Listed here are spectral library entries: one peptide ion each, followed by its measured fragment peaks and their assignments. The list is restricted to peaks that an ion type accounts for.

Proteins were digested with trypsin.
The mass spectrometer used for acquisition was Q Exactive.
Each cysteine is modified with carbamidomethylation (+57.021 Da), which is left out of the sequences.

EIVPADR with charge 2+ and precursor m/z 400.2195
102.0552 = 4 <a1>
112.0867 = 3 <R-NH3 immonium>
141.1020 = 5 <int PA-CO>
158.0919 = 4 <y1-NH3>
169.0968 = 4 <int PA>
175.1182 = 34 <y1>
197.1282 = 14 <int VP>
215.1381 = 47 <a2>
225.1229 = 4 <b2-H2O>
243.1334 = 11 <b2>
273.1185 = 4 <y2-NH3>
284.1242 = 3 <int PAD>
290.1443 = 4 <y2>
344.1542 = 3 <y3-NH3>
361.1816 = 14 <y3>
441.2074 = 8 <y4-NH3>
458.2343 = 100 <y4>
557.3013 = 18 <y5>
Reliability: 0.99

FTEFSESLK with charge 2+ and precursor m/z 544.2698
120.0805 = 100 <F immonium>
129.1018 = 11 <y1-H2O>
130.0860 = 8 <y1-NH3>
147.1125 = 12 <y1>
199.0708 = 3 <int SE-H2O>
217.0810 = 5 <int SE>
221.1278 = 15 <a2>
231.1135 = 13 <b2-H2O>
235.1071 = 2 <int FS>
249.1225 = 12 <b2>
260.1964 = 4 <y2>
277.1174 = 3 <int EF>
286.1038 = 4 <int SES-H2O>
304.1125 = 5 <int SES>
347.2285 = 8 <y3>
476.2714 = 2 <y4>
563.3028 = 9 <y5>
710.3706 = 14 <y6>
821.4010 = 3 <y7-H2O>
839.4116 = 13 <y7>
940.4638 = 8 <y8>
Reliability: 0.99

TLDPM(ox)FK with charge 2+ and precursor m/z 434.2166
120.0807 = 26 <F immonium>
129.1021 = 17 <y1-H2O>
130.0861 = 9 <y1-NH3>
147.1125 = 15 <y1>
187.1438 = 100 <a2>
201.1230 = 4 <int LD-CO>
215.1390 = 12 <b2>
229.1178 = 2 <int LD>
245.0954 = 15 <int PM(ox)>
294.1802 = 10 <y2>
360.1216 = 2 <int DPM(ox)>
377.2171 = 3 <y3-CH4SO>
441.2155 = 3 <y3>
474.2697 = 39 <y4-CH4SO>
538.2682 = 37 <y4>
589.2939 = 6 <y5-CH4SO>
653.2897 = 2 <y5>
Reliability: 0.99

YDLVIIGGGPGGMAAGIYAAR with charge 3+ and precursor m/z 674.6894
104.0529 = 18 <M immonium>
115.0872 = 7 <int AA-CO>
136.0761 = 46 <Y immonium>
143.0815 = 7 <int AA>
155.0821 = 8 <int GP>
175.1191 = 30 <y1>
185.1646 = 14 <int LV-CO>
212.1032 = 18 <int GGP>
213.1599 = 19 <int LV>
229.1287 = 16 <y2-NH3>
251.1016 = 6 <a2>
269.1242 = 6 <int GGGP>
279.0977 = 40 <b2>
317.1912 = 6 <y3>
328.1863 = 13 <int DLV>
392.1814 = 60 <b3>
480.2581 = 42 <y4>
491.2489 = 18 <b4>
604.3369 = 7 <b5>
650.3629 = 100 <y6>
721.4003 = 71 <y7>
792.4414 = 43 <y8>
923.4687 = 17 <y9>
980.4927 = 29 <y10>
1037.5088 = 11 <y11>
1134.5647 = 6 <y12>
Reliability: 0.99